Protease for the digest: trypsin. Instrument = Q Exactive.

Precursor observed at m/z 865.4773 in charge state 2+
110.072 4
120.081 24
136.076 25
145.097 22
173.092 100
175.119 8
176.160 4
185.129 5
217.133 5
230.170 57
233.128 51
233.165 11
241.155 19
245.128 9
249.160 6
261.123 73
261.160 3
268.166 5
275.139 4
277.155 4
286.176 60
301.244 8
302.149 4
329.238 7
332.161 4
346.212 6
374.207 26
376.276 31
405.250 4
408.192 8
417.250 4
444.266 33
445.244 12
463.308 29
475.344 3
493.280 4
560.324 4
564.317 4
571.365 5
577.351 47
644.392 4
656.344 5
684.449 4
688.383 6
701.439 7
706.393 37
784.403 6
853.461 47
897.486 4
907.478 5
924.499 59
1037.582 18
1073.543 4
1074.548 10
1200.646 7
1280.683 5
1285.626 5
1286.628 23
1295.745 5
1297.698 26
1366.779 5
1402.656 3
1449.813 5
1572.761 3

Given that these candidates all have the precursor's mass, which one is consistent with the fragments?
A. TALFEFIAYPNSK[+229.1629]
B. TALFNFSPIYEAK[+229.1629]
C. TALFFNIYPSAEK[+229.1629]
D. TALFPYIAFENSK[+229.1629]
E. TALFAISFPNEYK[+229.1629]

Candidate D.

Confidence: 90%
Fragment assignments: 173.092 (b2), 261.123 (int. PY), 286.176 (b3), 924.499 (y6), 230.170 (intact tag), 233.128 (int. PY-CO), 853.461 (y5), 577.351 (y3), 706.393 (y4), 376.276 (y1), 463.308 (y2), 374.207 (int. PYI), 1297.698 (y9), 136.076 (immonium Y), 120.081 (immonium F), 145.097 (a2), 1037.582 (y7), 445.244 (int. PYIA), 233.165 (int. LF-CO), 245.128 (int. FP), 408.192 (int. FPY), 1200.646 (y8), 249.160 (int. YI-CO), 688.383 (y4-H2O), 907.478 (y6-NH3), 268.166 (b3-H2O), 185.129 (int. AL), 1280.683 (y9-NH3), 217.133 (int. FP-CO), 560.324 (y3-NH3), 277.155 (int. YI), 261.160 (int. LF)